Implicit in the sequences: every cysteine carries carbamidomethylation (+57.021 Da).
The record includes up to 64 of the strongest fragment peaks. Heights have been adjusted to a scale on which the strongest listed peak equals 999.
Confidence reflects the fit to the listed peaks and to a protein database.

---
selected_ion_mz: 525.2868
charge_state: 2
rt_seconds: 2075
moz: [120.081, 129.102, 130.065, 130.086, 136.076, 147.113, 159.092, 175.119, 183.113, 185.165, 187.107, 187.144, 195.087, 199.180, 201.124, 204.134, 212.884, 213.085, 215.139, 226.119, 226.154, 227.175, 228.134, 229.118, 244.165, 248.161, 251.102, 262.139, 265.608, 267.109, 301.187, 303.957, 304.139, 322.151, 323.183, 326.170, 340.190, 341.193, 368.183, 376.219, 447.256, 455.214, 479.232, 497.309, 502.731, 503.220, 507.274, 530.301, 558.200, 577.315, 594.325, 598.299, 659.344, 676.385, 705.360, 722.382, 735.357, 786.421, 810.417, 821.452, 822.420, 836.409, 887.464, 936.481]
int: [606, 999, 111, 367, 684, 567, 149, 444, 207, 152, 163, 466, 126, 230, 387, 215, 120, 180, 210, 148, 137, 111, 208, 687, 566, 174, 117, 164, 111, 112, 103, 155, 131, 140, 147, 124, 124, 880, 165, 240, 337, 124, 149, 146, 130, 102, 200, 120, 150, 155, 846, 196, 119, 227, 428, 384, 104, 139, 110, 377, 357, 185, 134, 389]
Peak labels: imm. F = 120.081; y1-H2O = 129.102; y1-NH3 = 130.086; y1 = 147.113; a2 = 201.124; b2 = 229.118; y3-H2O = 301.187; y4 = 376.219; y5 = 447.256; y6 = 594.325; y7-NH3 = 705.360; y7 = 722.382; y8 = 821.452; y9 = 936.481
Shortlist:
#1 LDVQFAGTAK	0.99
PTMs: none | Theoretical neutral mass: 1048.5553 Da | Precursor mass error: +3.6 ppm | Intensity explained: 40% | Species: Homo sapiens | Order not fixed by the main ion series: G7-A9

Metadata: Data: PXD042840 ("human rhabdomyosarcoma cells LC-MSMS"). The biological material was derived from Homo sapiens. Sample details: run type: blank. Peptides were produced with trypsin as the protease. Instrument used: Q Exactive HF. Fragmentation used: HCD.